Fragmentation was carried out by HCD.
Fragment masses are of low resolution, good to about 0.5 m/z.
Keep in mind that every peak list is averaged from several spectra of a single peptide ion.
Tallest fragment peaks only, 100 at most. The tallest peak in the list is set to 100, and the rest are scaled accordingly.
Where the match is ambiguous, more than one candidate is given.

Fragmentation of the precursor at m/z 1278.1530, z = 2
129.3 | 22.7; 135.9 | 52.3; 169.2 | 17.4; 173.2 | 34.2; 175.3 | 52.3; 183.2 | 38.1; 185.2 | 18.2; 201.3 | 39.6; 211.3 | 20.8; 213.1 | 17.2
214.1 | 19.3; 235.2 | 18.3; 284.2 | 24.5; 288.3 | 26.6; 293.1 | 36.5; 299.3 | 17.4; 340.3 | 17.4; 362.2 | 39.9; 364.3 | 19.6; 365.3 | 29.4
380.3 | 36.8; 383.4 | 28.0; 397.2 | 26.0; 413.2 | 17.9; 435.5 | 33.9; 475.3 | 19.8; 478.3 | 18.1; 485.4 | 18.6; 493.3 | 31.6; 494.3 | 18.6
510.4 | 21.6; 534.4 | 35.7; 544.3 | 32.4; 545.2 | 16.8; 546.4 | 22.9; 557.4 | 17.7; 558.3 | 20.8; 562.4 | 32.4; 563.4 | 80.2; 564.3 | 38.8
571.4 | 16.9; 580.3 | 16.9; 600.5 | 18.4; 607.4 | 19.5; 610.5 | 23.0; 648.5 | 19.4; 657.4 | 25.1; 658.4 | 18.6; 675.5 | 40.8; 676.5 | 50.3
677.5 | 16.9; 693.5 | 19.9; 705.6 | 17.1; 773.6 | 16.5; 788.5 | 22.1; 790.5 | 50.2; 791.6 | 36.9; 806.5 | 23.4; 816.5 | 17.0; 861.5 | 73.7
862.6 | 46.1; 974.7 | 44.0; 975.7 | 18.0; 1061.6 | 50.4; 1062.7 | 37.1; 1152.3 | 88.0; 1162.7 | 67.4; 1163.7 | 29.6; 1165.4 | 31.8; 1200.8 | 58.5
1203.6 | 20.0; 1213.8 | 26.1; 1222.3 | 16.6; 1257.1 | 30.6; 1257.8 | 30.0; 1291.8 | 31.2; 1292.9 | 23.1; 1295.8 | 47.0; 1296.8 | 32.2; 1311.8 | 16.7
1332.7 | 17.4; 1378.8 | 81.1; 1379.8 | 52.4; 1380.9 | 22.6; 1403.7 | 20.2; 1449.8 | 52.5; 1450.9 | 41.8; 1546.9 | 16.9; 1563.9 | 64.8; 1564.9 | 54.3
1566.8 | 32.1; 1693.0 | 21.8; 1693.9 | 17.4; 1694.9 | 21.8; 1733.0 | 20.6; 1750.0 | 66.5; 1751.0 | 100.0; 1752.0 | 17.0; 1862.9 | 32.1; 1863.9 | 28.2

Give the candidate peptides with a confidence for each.
TVYESLLGENASETSLANIQFIR
Certainty: 0.99

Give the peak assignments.
| m/z | ion |
|---|---|
| 173.2 | a2 |
| 175.3 | y1 |
| 183.2 | b2-H2O |
| 201.3 | b2 |
| 288.3 | y2 |
| 364.3 | b3 |
| 435.5 | y3 |
| 475.3 | b4-H2O |
| 493.3 | b4 |
| 546.4 | y4-NH3 |
| 562.4 | b5-H2O |
| 563.4 | y4 |
| 564.3 | y4 13C |
| 580.3 | b5 |
| 676.5 | y5 |
| 677.5 | y5 13C |
| 693.5 | b6 |
| 773.6 | y14-H2O 2+ or y6-NH3 |
| 788.5 | b7-H2O |
| 790.5 | y6 |
| 806.5 | b7 |
| 861.5 | y7 |
| 862.6 | y7 13C |
| 974.7 | y8 |
| 975.7 | y8 13C |
| 1061.6 | y9 |
| 1062.7 | y9 13C |
| 1162.7 | y10 |
| 1163.7 | y10 13C |
| 1291.8 | y11 |
| 1292.9 | y11 13C |
| 1378.8 | y12 |
| 1379.8 | y12 13C |
| 1449.8 | y13 |
| 1450.9 | y13 13C |
| 1546.9 | y14-NH3 |
| 1563.9 | y14 |
| 1564.9 | y14 13C |
| 1693.0 | y15 |
| 1693.9 | y15 13C |
| 1694.9 | b16 |
| 1750.0 | y16 |
| 1862.9 | y17 |
| 1863.9 | y17 13C |

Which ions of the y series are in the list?
y1, y2, y3, y4, y5, y6, y7, y8, y9, y10, y11, y12, y13, y14, y15, y16 and y17.

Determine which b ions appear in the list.
b2, b3, b4, b5, b6, b7 and b16.